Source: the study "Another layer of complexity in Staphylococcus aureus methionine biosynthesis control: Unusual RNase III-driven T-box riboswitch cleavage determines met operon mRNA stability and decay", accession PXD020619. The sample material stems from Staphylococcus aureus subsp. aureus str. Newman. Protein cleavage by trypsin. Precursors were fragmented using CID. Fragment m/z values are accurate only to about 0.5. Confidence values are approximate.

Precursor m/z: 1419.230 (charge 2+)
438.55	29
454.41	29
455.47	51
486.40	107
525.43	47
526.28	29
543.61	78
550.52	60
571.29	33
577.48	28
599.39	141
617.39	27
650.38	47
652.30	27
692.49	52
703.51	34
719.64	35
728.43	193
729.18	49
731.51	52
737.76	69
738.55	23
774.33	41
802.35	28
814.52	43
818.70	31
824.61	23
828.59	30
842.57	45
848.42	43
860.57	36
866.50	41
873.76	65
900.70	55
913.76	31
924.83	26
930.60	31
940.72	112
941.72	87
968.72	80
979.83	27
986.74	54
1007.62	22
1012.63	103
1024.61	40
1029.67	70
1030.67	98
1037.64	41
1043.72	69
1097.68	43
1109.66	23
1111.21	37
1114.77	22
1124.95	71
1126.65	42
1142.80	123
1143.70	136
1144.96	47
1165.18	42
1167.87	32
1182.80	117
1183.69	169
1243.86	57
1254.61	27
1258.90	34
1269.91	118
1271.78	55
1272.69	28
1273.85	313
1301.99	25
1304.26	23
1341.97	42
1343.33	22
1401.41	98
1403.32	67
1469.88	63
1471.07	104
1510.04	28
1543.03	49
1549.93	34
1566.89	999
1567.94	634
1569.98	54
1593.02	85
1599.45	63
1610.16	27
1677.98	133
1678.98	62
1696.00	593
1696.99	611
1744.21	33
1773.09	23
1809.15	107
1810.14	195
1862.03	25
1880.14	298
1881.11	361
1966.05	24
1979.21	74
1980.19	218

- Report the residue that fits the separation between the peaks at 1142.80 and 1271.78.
  The spacing comes out at 128.98. That corresponds to glutamate (E), residue mass 129.04.

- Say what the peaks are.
  * 543.61 = y5
* 986.74 = y10
* 1182.80 = y12 +PV
* 1269.91 = y13 +S
* 1566.89 = y16 +PEA
* 1696.00 = y17 +E
* 1809.15 = y18 +I
* 1880.14 = y19 +A
* 1979.21 = y20 +V
* 1111.21 = y22^2+ +EI
* 1167.87 = y23^2+ +I
* 617.39 = b5
* 1029.67 = b9
* 1142.80 = b10 +I
* 1271.78 = b11 +E
* 525.43 = y5-H2O
* 968.72 = y10-H2O
* 1549.93 = y16-NH3
* 1677.98 = y17-H2O
* 1862.03 = y19-H2O
* 486.40 = b4-H2O
* 599.39 = b5-H2O
* 728.43 = b6-H2O
* 842.57 = b7-NH3
* 1012.63 = b9-NH3
* 930.60 = a8
* 1114.77 = a10
* 1243.86 = a11
* 940.72 = b8-H2O or y19^2+
* 1272.69 = b11 isotope
* 1567.94 = y16 isotope
* 1696.99 = y17 isotope
* 1881.11 = y19 isotope

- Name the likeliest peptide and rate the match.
  EYPNIEIVAIEPEASPVLSGGEPGPHK(+8) (99%)

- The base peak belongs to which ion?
  It is y16 at m/z 1566.89: the last 16 residues (PEASPVLSGGEPGPHK), charge 1+.

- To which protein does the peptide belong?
  Cysteine synthase (cysK, P63870), residues 195 to 221.

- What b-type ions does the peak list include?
  b5, b9, b10 and b11.

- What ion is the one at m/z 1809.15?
  m/z 1809.15 is assigned as y18, that is, the last 18 residues (IEPEASPVLSGGEPGPHK), charge 1+.